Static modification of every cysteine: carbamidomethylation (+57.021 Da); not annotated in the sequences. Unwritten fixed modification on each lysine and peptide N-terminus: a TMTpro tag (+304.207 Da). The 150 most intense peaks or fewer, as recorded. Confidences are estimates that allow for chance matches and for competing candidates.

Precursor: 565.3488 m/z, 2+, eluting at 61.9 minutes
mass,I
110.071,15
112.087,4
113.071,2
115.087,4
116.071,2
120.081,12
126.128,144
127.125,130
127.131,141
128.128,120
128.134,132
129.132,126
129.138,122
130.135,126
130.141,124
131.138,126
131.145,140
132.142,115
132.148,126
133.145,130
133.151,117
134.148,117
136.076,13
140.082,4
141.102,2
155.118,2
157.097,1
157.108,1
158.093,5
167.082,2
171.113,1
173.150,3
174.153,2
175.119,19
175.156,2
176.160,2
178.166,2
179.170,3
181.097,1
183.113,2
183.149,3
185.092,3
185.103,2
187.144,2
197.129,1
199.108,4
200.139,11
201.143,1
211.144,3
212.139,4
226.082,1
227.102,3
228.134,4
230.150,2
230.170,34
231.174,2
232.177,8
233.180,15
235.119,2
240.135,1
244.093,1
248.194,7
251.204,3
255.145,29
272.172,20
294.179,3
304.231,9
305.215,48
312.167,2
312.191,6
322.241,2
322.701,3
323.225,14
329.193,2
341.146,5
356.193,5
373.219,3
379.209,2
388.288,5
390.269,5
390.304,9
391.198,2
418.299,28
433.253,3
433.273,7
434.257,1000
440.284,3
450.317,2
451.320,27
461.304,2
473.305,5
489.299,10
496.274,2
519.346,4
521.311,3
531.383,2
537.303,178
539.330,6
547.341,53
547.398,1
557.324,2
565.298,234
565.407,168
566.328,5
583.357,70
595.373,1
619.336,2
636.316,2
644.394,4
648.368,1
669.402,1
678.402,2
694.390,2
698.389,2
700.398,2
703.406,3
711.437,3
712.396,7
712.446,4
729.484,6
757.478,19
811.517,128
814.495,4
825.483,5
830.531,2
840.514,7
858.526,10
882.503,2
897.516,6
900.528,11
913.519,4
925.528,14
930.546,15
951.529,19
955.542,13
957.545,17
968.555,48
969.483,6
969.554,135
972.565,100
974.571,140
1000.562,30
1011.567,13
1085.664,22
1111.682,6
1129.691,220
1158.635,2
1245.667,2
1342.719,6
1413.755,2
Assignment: LEPLTPR, 0.90
Mods: only the fixed ones
Formula: C45[13C]7H89N11[15N]2O14
Calculated monoisotopic mass: 1128.6827 Da
Matched intensity: 49%
Bonds covered: 6 of 6
Protein: sphingosine kinase (Sphk2, A6JB73)
Protein's organism: Rattus norvegicus
Observed mass: 1128.683 Da
Order taken from the database: none
Marked peaks: 175.119 y1 +R | 272.172 y2 +P | 373.219 y3 +T | 583.357 y5 +PL | 712.396 y6 +E | 418.299 b1 +L | 547.341 b2 +E | 644.394 b3 +P | 757.478 b4 +L | 858.526 b5 +T | 157.108 y1-H2O | 158.093 y1-NH3 | 255.145 y2-NH3 | 356.193 y3-NH3 | 694.390 y6-H2O | 840.514 b5-H2O | 390.304 a1 | 519.346 a2 | 729.484 a4 | 830.531 a5 | 1129.691 p | 112.087 R-NH3 immonium | 305.215 cleaved tag | 126.128 tag reporter | 127.125 tag reporter | 127.131 tag reporter | 128.128 tag reporter | 128.134 tag reporter | 129.132 tag reporter | 129.138 tag reporter | 130.135 tag reporter | 130.141 tag reporter | 131.138 tag reporter | 131.145 tag reporter | 132.142 tag reporter | 132.148 tag reporter | 133.145 tag reporter | 133.151 tag reporter | 134.148 tag reporter

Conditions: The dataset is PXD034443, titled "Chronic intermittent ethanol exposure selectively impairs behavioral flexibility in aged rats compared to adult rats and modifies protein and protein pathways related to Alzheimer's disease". The sample was sourced from Rattus norvegicus. Conditions of this sample: material: hippocampus; time: young adult (8 weeks old at start); tmt mix: ethanol gavage and water gavage rats; fraction: 4. The proteins underwent trypsin digestion. Acquisition instrument: Q Exactive HF.